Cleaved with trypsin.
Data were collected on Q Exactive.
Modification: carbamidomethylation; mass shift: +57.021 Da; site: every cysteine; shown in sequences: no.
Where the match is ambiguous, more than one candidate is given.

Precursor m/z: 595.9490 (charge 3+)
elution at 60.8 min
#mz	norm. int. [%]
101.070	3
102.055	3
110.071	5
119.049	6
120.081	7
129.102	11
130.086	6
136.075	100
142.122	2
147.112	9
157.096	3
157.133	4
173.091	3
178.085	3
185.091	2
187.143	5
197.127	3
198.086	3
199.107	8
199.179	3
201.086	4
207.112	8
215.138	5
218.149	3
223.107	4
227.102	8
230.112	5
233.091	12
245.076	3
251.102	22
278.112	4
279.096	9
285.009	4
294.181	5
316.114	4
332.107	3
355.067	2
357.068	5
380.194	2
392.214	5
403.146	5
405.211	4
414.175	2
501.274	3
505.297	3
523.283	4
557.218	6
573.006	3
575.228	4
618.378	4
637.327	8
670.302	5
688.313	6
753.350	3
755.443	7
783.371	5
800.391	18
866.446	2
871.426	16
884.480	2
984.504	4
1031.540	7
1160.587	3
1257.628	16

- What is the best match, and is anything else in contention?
  YDYSPEFEHLLSSAK
Reliability: secure, 99%

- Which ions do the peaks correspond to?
  - y_1, 147.112
- y_2, 218.149
- y_4, 392.214
- y_5, 505.297
- y_6, 618.378
- y_7, 755.443
- y_8, 884.480
- y_9, 1031.540
- y_10, 1160.587
- y_11, 1257.628
- b_2, 279.096
- y_1-H2O, 129.102
- y_1-NH3, 130.086
- a_2, 251.102
- int SP-CO, 157.096
- int SP, 185.091
- int PE-CO, 199.107
- int PE, 227.102
- int EHL, 380.194
- int FEH, 414.175
- int PEFEHL, 753.350
- imm(E), 102.055
- imm(H), 110.071
- imm(F), 120.081
- imm(Y), 136.075
Likely co-fragmented peptide: ITASDEALLAYNTQFK (3+, m/z 595.64): b_2 215.138, y_2 294.181, y_4 523.283, y_5 637.327, b_7 688.313, y_6 800.391, y_7 871.426, y_8 984.504